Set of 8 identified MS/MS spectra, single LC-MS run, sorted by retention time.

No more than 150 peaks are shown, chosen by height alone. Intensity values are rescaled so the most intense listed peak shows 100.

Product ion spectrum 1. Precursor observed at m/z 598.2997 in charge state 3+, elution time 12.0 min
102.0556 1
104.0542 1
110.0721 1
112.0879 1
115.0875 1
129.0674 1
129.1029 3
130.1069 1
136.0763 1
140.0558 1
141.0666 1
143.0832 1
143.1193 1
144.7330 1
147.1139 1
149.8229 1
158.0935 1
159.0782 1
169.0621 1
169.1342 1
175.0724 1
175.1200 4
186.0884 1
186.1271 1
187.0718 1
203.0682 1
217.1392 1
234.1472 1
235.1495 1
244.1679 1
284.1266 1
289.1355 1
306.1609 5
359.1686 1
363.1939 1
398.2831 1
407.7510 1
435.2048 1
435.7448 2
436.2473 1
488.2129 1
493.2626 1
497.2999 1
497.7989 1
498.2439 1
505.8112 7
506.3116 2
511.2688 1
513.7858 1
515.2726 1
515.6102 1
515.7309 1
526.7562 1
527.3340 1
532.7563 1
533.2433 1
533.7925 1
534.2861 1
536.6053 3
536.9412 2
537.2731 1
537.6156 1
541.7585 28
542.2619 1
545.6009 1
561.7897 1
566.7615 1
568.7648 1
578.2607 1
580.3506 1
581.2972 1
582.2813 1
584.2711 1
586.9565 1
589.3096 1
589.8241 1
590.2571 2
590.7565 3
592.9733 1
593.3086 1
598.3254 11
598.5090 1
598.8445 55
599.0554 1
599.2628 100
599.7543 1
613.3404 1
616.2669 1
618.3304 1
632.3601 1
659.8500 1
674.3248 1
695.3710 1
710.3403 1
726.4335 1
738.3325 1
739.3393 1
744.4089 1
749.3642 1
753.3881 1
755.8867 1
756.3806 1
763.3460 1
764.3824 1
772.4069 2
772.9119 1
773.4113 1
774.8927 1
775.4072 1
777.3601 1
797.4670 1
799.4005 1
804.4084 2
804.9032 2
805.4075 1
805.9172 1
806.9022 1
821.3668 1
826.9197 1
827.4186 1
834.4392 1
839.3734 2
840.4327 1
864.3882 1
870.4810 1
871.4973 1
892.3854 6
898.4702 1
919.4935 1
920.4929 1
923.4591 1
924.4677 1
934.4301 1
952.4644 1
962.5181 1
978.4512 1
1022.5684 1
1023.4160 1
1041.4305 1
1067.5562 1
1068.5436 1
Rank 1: GQPGAM(ox)LHDPEEIARR - fairly high
Assigned peaks:
* 175.1200 = y1 +R
* 870.4810 = y7
* 435.7448 = y7++
* 493.2626 = y8++ +D
* 561.7897 = y9++ +H
* 618.3304 = y10++ +L
* 755.8867 = y13++ +GAM(ox)
* 804.4084 = y14++ +P
* 536.6053 = y14+++
* 186.0884 = b2 +GQ
* 772.4069 = y14-CH4SO++
* 169.0621 = b2-NH3
* 158.0935 = a2
* 102.0556 = immonium E
* 104.0542 = immonium M
* 110.0721 = immonium H
* 112.0879 = immonium R-NH3
* 436.2473 = y7++ 13C
* 536.9412 = y14+++ 13C
* 537.2731 = y14+++ 13C2
* 772.9119 = y14-CH4SO++ 13C
* 773.4113 = y14-CH4SO++ 13C2
* 804.9032 = y14++ 13C
* 805.4075 = y14++ 13C2
Apparently also in the isolation window: DSREQFEMR, charge 2, m/z 599.27; its peaks: b2 203.0682, y2 306.1609, b3 359.1686, y3 435.2048, b4 488.2129, b6 763.3460, y6 839.3734, b7 892.3854

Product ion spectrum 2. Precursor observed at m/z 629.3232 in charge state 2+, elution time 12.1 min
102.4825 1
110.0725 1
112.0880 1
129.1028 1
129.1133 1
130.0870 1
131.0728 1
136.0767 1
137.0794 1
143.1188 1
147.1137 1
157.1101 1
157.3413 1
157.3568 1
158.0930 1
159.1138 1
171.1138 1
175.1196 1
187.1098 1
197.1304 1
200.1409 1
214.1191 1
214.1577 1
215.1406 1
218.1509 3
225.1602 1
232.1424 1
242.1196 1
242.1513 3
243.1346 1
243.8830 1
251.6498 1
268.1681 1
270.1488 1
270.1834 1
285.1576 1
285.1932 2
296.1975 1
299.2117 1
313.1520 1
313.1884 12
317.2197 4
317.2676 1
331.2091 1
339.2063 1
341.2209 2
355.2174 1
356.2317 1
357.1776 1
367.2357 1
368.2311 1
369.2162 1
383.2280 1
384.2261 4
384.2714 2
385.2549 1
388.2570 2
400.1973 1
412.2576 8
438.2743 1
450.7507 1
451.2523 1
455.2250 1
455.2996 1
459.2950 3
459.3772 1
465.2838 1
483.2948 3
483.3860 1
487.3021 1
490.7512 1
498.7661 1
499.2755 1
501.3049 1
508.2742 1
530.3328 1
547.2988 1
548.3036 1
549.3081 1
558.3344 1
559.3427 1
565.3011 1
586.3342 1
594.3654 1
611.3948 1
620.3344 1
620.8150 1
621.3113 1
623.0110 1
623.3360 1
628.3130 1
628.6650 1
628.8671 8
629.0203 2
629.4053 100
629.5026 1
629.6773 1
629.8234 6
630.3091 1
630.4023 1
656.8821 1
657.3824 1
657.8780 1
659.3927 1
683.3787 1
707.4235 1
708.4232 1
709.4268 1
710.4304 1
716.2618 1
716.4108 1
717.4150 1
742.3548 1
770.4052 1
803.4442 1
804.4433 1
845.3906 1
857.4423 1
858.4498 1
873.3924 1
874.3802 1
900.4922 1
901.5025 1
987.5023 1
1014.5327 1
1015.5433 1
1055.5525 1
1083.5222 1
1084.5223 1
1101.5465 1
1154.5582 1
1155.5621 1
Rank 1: RNEVENMPLR - fairly high
Assigned peaks:
* 175.1196 = y1 +R
* 385.2549 = y3 +PL
* 987.5023 = y8
* 1101.5465 = y9 +N
* 400.1973 = b3 +RNE
* 742.3548 = b6 +VEN
* 873.3924 = b7 +M
* 1083.5222 = b9 +PL
* 157.1101 = y1-H2O
* 158.0930 = y1-NH3
* 368.2311 = y3-NH3
* 499.2755 = y4-NH3
* 129.1133 = a1
* 620.8150 = parent-NH3++
* 112.0880 = immonium R-NH3
* 621.3113 = parent-NH3++ 13C
* 1084.5223 = b9 13C
Apparently also in the isolation window: IENPSGTAGVVGR, charge 2, m/z 628.84; its peaks: y2 232.1424, b2 243.1346, y3 331.2091, b3 357.1776, y5 487.3021, y6 558.3344, y8 716.4108, y9 803.4442, y10 900.4922, y11 1014.5327

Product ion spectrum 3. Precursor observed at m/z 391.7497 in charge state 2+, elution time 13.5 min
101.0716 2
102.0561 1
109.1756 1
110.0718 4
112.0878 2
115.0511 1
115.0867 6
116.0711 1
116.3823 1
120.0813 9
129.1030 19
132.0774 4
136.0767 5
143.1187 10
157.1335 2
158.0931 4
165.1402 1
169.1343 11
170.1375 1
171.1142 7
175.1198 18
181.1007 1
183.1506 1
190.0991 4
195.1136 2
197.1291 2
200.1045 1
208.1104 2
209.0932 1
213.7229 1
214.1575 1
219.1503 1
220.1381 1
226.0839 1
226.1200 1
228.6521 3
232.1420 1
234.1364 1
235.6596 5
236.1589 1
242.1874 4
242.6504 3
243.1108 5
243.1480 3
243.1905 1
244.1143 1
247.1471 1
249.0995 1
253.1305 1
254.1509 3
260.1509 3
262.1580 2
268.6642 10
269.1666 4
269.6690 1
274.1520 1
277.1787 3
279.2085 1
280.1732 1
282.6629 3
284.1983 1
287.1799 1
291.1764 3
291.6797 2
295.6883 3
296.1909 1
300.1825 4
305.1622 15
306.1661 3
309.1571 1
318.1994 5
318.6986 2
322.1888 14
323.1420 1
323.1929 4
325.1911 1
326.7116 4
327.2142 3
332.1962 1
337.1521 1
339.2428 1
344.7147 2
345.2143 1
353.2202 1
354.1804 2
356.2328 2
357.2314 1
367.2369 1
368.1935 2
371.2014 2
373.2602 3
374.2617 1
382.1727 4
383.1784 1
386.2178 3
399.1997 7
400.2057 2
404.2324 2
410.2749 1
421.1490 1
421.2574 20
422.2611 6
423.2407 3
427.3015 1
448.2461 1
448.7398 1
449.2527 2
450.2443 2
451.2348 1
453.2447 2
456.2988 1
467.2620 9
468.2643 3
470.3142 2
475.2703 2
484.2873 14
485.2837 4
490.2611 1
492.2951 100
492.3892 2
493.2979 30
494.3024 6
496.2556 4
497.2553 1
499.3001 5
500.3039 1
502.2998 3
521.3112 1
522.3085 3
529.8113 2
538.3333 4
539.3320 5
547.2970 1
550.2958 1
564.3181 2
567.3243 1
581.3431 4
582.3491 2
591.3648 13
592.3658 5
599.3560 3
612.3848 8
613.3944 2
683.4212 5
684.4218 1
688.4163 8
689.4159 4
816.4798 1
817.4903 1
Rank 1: VALINPR - fairly high
Assigned peaks:
* 175.1198 = y1 +R
* 386.2178 = y3 +NP
* 499.3001 = y4 +I
* 612.3848 = y5 +L
* 683.4212 = y6 +A
* 171.1142 = b2 +VA
* 284.1983 = b3 +L
* 158.0931 = y1-NH3
* 143.1187 = a2
* 112.0878 = immonium R-NH3
* 500.3039 = y4 13C
* 684.4218 = y6 13C
Apparently also in the isolation window: LKNQPVAVFR, charge 3, m/z 391.24; its peaks: b2 242.1874, y2 322.1888, b3 356.2328, y3 421.2574, b4 484.2873, y4 492.2951, b5 581.3431, y5 591.3648, y6 688.4163, y7 816.4798

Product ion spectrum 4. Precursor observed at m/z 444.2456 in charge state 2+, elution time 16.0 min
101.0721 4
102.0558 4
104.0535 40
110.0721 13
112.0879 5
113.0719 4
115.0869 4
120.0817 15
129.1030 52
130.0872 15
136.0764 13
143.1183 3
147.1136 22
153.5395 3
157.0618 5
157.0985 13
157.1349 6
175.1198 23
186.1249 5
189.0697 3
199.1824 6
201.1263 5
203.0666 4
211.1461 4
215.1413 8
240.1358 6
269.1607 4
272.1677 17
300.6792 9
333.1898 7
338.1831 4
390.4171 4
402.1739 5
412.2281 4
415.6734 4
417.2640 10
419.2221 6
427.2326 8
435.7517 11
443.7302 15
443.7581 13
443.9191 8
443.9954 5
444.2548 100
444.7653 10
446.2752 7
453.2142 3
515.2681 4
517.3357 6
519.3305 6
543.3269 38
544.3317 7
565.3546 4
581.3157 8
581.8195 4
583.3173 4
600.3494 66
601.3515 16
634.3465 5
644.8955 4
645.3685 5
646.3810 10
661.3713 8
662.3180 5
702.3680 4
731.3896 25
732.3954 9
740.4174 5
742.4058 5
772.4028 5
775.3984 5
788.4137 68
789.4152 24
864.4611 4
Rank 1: VGMGPLSAR - high
Assigned peaks:
* 175.1198 = y1 +R
* 333.1898 = y3 +SA
* 446.2752 = y4 +L
* 543.3269 = y5 +P
* 272.1677 = y5++
* 600.3494 = y6 +G
* 300.6792 = y6++
* 731.3896 = y7 +M
* 788.4137 = y8 +G
* 157.0985 = b2 +VG
* 583.3173 = y6-NH3
* 129.1030 = a2
* 189.0697 = int GM
* 201.1263 = int LS
* 211.1461 = int PL
* 104.0535 = immonium M
* 112.0879 = immonium R-NH3
* 544.3317 = y5 13C
* 601.3515 = y6 13C
* 732.3954 = y7 13C
* 789.4152 = y8 13C

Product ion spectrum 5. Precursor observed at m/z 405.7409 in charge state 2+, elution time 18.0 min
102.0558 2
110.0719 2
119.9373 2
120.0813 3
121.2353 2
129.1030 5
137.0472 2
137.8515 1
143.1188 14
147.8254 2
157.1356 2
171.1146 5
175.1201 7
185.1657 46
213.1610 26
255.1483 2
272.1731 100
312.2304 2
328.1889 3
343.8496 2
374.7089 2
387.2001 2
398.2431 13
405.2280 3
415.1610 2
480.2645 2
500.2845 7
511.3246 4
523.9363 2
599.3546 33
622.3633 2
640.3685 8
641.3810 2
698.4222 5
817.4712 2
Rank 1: GLEIPGPK - fairly high
Assigned peaks:
* 398.2431 = y4
* 511.3246 = y5 +I
* 640.3685 = y6 +E
* 171.1146 = b2 +GL
* 129.1030 = y1-H2O
* 622.3633 = y6-H2O
* 143.1188 = a2
* 102.0558 = immonium E
Apparently also in the isolation window: LVVLDPR, charge 2, m/z 406.26; its peaks: y1 175.1201, b2 213.1610, y2 272.1731, b3 312.2304, y3 387.2001, y4 500.2845, y5 599.3546, y6 698.4222

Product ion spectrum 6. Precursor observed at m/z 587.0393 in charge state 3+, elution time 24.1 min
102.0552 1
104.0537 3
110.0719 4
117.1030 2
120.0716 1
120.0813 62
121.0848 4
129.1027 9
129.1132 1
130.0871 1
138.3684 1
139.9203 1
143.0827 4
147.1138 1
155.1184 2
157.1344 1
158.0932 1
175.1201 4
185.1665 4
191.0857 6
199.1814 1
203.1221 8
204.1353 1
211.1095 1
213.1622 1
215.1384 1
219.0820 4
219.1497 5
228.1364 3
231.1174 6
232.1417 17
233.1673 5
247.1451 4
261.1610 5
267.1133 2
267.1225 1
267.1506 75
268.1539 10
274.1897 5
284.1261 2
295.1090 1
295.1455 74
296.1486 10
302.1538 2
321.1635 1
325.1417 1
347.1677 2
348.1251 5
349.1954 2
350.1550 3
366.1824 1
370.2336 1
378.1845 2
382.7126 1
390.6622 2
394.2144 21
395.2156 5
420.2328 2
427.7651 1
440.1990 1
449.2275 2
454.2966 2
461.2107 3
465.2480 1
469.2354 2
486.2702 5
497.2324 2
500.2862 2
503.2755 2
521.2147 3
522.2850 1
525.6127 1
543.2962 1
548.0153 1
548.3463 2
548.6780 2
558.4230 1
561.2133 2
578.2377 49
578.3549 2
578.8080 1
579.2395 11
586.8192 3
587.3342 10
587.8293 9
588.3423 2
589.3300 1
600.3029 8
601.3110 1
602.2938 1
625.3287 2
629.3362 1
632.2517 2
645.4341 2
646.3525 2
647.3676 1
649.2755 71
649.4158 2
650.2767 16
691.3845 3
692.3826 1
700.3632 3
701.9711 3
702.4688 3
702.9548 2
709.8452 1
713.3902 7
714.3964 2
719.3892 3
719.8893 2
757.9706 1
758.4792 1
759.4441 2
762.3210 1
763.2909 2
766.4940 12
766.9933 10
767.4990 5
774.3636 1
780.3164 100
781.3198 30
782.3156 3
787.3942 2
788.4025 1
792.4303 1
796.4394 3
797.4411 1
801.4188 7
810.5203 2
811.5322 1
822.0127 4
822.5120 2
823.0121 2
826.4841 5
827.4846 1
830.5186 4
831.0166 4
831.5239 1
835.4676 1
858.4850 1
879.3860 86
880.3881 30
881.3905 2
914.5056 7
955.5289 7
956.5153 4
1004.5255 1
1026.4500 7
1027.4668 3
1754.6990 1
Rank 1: VQEIIRIPPITRVPK - fairly high
Assigned peaks:
* 147.1138 = y1 +K
* 810.5203 = y7
* 454.2966 = y8++ +P
* 645.4341 = y11++ +IRI
* 701.9711 = y12++ +I
* 766.4940 = y13++ +E
* 830.5186 = y14++ +Q
* 228.1364 = b2 +VQ
* 370.2336 = b6++
* 129.1027 = y1-H2O
* 130.0871 = y1-NH3
* 757.9706 = y13-NH3++
* 822.0127 = y14-NH3++
* 211.1095 = b2-NH3
* 102.0552 = immonium E
* 129.1132 = immonium R
* 702.4688 = y12++ 13C
* 758.4792 = y13-NH3++ 13C
* 766.9933 = y13++ 13C
* 767.4990 = y13++ 13C2
* 822.5120 = y14-NH3++ 13C
* 823.0121 = y14-NH3++ 13C2
* 831.0166 = y14++ 13C
* 831.5239 = y14++ 13C2
Apparently also in the isolation window: IFLTAEPEVR, charge 2, m/z 587.83; its peaks: y1 175.1201, b2 261.1610, y2 274.1897, y4 500.2862, y6 700.3632, y7 801.4188, y8 914.5056

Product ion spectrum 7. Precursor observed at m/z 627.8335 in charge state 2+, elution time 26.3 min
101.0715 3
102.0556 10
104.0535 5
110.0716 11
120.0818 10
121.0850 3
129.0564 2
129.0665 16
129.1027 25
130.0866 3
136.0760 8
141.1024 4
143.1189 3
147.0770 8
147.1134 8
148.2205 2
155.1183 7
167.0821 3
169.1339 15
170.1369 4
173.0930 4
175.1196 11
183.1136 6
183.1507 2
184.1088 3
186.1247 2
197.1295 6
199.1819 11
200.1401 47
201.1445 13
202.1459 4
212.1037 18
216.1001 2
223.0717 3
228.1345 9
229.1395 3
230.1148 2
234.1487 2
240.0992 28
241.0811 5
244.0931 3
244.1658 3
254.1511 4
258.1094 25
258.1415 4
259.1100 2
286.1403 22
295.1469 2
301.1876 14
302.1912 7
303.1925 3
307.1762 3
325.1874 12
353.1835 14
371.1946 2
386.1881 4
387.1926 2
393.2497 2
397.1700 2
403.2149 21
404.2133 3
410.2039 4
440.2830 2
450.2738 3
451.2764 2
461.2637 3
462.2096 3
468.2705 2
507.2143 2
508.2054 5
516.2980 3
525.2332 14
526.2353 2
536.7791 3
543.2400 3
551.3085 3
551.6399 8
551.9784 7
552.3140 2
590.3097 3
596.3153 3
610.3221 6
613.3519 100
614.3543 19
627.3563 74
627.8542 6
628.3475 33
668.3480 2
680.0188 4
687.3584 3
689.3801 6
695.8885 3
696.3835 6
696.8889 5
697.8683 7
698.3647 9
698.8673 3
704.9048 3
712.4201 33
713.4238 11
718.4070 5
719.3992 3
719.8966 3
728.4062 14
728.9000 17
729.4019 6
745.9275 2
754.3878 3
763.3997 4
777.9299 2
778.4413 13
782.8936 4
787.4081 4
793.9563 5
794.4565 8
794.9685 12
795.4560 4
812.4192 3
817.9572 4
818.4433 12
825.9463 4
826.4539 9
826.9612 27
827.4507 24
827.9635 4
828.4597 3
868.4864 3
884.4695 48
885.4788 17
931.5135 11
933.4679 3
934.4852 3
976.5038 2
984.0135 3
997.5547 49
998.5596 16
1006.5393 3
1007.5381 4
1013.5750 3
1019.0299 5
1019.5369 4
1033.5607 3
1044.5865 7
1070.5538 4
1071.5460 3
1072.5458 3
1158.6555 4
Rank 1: EQLGDVPLPMR - high
Assigned peaks:
* 175.1196 = y1 +R
* 403.2149 = y3 +PM
* 516.2980 = y4 +L
* 613.3519 = y5 +P
* 307.1762 = y5++
* 712.4201 = y6 +V
* 827.4507 = y7 +D
* 884.4695 = y8 +G
* 997.5547 = y9 +L
* 258.1094 = b2 +EQ
* 371.1946 = b3 +L
* 543.2400 = b5 +GD
* 386.1881 = y3-NH3
* 240.0992 = b2-H2O
* 241.0811 = b2-NH3
* 353.1835 = b3-H2O
* 410.2039 = b4-H2O
* 525.2332 = b5-H2O
* 102.0556 = a1
* 230.1148 = a2
* 169.1339 = int VP-CO
* 197.1295 = int VP
* 286.1403 = int LGD
* 101.0715 = immonium Q
* 104.0535 = immonium M
* 170.1369 = int VP-CO 13C
* 259.1100 = b2 13C
* 387.1926 = y3-NH3 13C
* 526.2353 = b5-H2O 13C
* 614.3543 = y5 13C
* 713.4238 = y6 13C
* 828.4597 = y7 13C
* 885.4788 = y8 13C
* 998.5596 = y9 13C

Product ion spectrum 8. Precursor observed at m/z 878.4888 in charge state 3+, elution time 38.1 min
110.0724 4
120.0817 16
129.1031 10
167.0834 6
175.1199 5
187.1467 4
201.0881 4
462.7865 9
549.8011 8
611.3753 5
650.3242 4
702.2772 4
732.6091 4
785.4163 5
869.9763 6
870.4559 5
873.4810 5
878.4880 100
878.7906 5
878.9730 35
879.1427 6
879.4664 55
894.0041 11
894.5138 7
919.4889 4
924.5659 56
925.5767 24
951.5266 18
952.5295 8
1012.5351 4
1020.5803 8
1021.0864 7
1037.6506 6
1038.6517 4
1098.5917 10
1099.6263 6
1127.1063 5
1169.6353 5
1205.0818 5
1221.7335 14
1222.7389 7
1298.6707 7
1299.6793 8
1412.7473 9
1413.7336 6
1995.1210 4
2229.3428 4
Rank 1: VIRPEGDLAFAENPSLPAQIAGVLR - fairly high
Assigned peaks:
* 175.1199 = y1 +R
* 924.5659 = y9
* 462.7865 = y9++
* 1037.6506 = y10 +L
* 1221.7335 = y12 +PS
* 611.3753 = y12++
* 951.5266 = b9
* 1098.5917 = b10 +F
* 549.8011 = b10++
* 1169.6353 = b11 +A
* 1298.6707 = b12 +E
* 878.4880 = parent+++
* 201.0881 = int AE
* 120.0817 = immonium F
* 925.5767 = y9 13C
* 952.5295 = b9 13C
* 1038.6517 = y10 13C
* 1222.7389 = y12 13C
* 1299.6793 = b12 13C

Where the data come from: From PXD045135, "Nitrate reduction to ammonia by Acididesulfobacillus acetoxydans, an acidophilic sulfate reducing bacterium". The sample derives from Acididesulfobacillus acetoxydans. Cleaved with trypsin. How were the spectra acquired? On Orbitrap Exploris 480, using HCD.